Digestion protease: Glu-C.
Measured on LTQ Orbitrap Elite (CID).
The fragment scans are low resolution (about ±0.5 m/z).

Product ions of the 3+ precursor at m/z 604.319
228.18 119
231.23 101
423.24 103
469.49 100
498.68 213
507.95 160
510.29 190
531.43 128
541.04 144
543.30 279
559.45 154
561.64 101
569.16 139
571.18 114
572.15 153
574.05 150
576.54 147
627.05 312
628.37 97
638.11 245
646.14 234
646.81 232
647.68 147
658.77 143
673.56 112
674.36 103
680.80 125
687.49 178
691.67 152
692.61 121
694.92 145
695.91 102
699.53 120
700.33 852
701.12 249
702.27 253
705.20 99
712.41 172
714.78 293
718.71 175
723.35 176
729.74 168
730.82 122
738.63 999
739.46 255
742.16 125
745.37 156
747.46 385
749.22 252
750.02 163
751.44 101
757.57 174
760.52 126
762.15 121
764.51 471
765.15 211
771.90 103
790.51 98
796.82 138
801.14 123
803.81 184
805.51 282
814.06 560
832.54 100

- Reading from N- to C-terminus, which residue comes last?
  E, glutamate.

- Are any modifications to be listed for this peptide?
  Negative.

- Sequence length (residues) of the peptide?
  16 residues.

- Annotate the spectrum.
  627.05 -> y11^2, 700.33 -> y12^2 +F, 764.51 -> y13^2 +K, 814.06 -> y14^2 +V, 559.45 -> b5, 747.46 -> b13^2, 832.54 -> b15^2 +IG, 628.37 -> b6-18, 738.63 -> b13-18^2

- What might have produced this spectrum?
  AIVKFSPNEQNKHIGE - firm

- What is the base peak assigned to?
  m/z 738.63 is labelled b13-18^2, which refers to the first 13 residues (AIVKFSPNEQNKH), charge 2+ after loss of water.

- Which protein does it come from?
  Glutamyl endopeptidase (sspA, P0C1U8, Staphylococcus aureus), residues 163 to 178.

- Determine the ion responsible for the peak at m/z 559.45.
  Identity of m/z 559.45: b5 - the first 5 residues (AIVKF), charge 1+.